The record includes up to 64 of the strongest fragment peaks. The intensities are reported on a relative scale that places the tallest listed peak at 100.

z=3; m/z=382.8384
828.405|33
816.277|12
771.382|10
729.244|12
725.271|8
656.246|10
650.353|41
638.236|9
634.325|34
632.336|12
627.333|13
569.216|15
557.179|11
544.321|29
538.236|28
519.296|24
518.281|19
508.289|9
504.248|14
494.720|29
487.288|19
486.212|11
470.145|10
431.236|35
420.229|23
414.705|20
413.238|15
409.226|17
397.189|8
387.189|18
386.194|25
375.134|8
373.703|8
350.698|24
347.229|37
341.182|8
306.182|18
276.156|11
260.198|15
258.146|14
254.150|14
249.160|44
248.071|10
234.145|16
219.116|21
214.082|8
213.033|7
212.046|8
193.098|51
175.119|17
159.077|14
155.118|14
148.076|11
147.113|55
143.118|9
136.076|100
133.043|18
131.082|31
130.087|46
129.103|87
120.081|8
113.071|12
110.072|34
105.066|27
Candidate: ASC[Carbamidomethyl]GHDVC[Carbamidomethyl]LK
How sure: 0.99
Lower-ranked matches: none found
PTMs: carbamidomethylation on C3 and carbamidomethylation on C8
Formula: C45H75N15O16S2
Theoretical neutral mass: 1145.4958 Da
Error: -2.1 ppm
Explained intensity: 40%
Specificity: one end was not made by the enzyme
Peak labels:
110.072: Imm-H
129.103: y1-H2O
130.087: y1-NH3
131.082: a2
133.043: Imm-C(cam)
147.113: y1
159.077: b2
260.198: y2
375.134: int. DVC[Carbamidomethyl]
386.194: y6 2+
414.705: y7 2+
420.229: y3
470.145: int. C[Carbamidomethyl]GHD
486.212: y8-NH3 2+
494.720: y8 2+
519.296: y4
538.236: y9 2+
634.325: y5
771.382: y6
828.405: y7

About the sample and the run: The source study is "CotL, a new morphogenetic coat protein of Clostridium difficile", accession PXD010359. Species: Clostridioides difficile 630. Conditions of this sample: strain: 630; material: spores; extract: total spore proteins, urea 8 M. The peptides come from proteins digested with trypsin. The instrument was Q Exactive HF, and the fragmentation method was HCD.